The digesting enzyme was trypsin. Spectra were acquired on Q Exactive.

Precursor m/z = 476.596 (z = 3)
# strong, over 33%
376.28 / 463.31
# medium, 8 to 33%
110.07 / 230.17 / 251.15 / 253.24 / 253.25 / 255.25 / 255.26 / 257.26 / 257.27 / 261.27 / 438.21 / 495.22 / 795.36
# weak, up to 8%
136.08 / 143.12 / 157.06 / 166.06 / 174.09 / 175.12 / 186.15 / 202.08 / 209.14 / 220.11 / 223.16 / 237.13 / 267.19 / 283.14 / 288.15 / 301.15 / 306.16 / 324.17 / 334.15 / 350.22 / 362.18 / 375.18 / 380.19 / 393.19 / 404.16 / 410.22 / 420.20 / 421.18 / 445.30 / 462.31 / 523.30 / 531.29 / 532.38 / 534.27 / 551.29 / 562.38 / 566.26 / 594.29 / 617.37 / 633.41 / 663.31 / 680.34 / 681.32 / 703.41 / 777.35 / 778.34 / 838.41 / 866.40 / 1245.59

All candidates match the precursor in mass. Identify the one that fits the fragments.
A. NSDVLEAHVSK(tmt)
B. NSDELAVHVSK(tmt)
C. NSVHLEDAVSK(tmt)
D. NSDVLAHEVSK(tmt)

NSVHLEDAVSK(tmt), option C.

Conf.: high
Peak annotations: 110.07 immonium H, 174.09 a2, 202.08 b2, 209.14 int. VH-CO, 223.16 y2-H2O++, 230.17 whole tag, 237.13 int. VH, 251.15 int. HL, 283.14 b3-H2O, 301.15 b3, 306.16 int. SVH-H2O, 324.17 int. SVH, 350.22 int. VHL, 362.18 int. HLE-H2O, 376.28 y1, 380.19 int. HLE, 410.22 a4, 420.20 b4-H2O, 421.18 b4-NH3, 438.21 b4, 445.30 y2-H2O, 463.31 y2, 495.22 int. HLED, 523.30 a5, 534.27 b5-NH3, 551.29 b5, 562.38 y3, 633.41 y4, 663.31 b6-NH3, 680.34 b6, 777.35 b7-H2O, 778.34 b7-NH3, 795.36 b7, 838.41 a8, 866.40 b8